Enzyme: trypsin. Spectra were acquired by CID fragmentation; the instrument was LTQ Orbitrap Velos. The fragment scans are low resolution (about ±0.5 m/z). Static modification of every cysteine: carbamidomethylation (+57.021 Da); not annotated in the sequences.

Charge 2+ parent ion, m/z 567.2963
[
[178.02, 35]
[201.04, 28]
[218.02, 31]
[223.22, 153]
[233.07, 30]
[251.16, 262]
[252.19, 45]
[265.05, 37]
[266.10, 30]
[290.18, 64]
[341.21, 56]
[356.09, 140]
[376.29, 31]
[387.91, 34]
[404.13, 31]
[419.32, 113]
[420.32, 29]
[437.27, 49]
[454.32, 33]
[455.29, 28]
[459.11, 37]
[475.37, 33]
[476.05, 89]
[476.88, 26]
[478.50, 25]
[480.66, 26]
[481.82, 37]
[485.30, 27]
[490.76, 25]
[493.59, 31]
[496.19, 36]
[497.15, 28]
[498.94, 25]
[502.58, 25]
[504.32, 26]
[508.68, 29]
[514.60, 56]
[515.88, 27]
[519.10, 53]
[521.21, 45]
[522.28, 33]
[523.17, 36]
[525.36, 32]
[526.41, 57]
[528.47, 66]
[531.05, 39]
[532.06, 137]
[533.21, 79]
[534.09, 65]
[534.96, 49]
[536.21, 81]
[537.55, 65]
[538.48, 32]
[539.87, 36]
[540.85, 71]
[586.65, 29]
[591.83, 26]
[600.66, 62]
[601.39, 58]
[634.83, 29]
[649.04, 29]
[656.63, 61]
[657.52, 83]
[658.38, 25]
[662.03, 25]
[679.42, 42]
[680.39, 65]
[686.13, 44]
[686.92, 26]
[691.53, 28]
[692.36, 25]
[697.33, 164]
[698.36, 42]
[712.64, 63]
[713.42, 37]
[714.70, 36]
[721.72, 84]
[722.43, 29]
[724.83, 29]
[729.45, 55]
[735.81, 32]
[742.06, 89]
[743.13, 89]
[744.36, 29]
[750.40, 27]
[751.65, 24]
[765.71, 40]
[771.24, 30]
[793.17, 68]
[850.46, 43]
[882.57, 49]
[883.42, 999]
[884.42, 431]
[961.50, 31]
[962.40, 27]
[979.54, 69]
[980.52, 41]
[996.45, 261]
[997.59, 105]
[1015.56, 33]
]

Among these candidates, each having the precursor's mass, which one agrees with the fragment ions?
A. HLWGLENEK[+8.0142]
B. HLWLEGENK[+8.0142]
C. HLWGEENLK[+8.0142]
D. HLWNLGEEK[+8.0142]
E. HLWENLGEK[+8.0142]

Answer: E
The counts of b and y ions that match are 8 for A, 9 for B, 8 for C, 9 for D and 12 for E.

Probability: 0.99
Peak labels:
223.22: a2
233.07: b2-18
251.16: b2
341.21: y3
419.32: b3-18
420.32: b3-18 isotope
454.32: y4
697.33: y6
698.36: y6 isotope
850.46: b7
883.42: y7
884.42: y7 isotope
961.50: b8-18
996.45: y8
997.59: y8 isotope